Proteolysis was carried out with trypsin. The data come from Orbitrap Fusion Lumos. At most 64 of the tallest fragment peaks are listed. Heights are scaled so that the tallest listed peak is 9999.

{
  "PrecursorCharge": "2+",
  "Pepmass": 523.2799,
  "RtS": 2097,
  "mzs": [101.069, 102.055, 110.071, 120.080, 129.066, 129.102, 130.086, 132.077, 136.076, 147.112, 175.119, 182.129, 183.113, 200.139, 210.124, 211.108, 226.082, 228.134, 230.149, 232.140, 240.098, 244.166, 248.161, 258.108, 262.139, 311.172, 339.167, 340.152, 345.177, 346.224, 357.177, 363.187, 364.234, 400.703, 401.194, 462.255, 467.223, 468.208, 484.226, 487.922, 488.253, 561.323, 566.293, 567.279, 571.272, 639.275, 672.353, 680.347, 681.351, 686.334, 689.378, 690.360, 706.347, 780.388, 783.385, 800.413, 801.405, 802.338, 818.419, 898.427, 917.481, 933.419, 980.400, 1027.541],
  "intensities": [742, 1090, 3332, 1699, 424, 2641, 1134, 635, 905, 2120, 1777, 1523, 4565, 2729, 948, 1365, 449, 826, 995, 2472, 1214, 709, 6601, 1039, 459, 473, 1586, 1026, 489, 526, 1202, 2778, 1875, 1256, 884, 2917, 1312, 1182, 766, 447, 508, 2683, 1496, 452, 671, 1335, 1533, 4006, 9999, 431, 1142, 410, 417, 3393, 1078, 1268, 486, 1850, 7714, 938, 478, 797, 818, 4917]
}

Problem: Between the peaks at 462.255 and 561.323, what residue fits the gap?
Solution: The spacing comes out at 99.068. That corresponds to valine (V), residue mass 99.068.

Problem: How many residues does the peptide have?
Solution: Its length is 9 residues.

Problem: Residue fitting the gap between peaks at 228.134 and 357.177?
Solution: Measured gap 129.043 versus residue mass 129.043: a match to glutamate (E).

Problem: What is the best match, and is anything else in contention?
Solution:
1) QVEQVVDTK - almost certain

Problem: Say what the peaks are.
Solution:
102.055 imm. E
129.102 y1-H2O+
130.086 y1-NH3+
147.112 y1+
200.139 a2+
210.124 b2-H2O+
211.108 b2-NH3+
228.134 b2+
230.149 y2-H2O+
240.098 int EQ-H2O
248.161 y2+
258.108 int EQ
339.167 b3-H2O+
340.152 b3-NH3+
345.177 y3-H2O+
357.177 b3+
363.187 y3+
462.255 y4+
467.223 b4-H2O+
468.208 b4-NH3+
561.323 y5+
566.293 b5-H2O+
567.279 b5-NH3+
672.353 y6-NH3+
689.378 y6+
780.388 b7-H2O+
800.413 y7-H2O+
801.405 y7-NH3+
818.419 y7+